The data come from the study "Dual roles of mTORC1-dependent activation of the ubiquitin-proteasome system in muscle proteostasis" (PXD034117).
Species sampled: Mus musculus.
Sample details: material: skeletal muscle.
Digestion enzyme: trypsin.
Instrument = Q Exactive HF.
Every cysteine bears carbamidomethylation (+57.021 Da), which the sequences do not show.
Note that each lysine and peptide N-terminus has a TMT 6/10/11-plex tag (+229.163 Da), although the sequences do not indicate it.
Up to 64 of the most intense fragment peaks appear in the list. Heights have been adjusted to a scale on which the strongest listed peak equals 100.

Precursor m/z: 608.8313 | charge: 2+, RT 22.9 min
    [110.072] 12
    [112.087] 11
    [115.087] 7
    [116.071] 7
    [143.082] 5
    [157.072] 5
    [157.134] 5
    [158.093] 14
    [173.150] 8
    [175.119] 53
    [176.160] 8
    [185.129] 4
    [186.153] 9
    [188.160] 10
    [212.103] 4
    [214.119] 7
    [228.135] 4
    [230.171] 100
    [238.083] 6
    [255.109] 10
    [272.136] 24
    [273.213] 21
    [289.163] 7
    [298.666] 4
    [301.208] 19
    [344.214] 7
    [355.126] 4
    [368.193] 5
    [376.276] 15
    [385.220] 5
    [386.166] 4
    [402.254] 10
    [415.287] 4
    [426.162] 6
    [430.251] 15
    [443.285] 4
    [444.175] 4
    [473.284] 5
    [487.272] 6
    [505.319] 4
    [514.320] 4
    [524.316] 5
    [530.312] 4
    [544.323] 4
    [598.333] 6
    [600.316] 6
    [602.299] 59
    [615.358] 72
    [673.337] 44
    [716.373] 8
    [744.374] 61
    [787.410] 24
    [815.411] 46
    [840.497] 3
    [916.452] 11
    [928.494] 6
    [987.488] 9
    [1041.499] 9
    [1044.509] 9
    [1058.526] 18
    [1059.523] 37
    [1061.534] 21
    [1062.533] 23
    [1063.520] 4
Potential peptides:
* AEGDAAALNR (0.99)
PTMs: only the fixed ones
Precursor error: +5.7 ppm
Bond coverage: 9 of 9
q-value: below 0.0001
Protein: Tropomyosin alpha-4 chain (Tpm4, Q6IRU2)
Residues: 45-54
Organism: Mus musculus
Measured neutral mass: 1215.648 Da
Residues the ladder does not order: none
Ions assigned: 230.17 cleaved tag, 615.36 y6, 744.37 b6, 602.30 b4, 175.12 y1, 815.41 b7, 673.34 b5, 787.41 y8, 272.14 y2-17, 273.21 a1, 301.21 b1, 430.25 b2, 158.09 y1-17, 112.09 immonium R-17, 916.45 y9, 214.12 int. AAA, 289.16 y2, 115.09 int. AA-28, 487.27 b3, 598.33 y6-17, 600.32 precursor-17^2+, 928.49 b8, 143.08 int. AA, 385.22 y3-17, 473.28 y4, 157.13 int. AL-28, 544.32 y5, 228.14 int. LN, 185.13 int. AL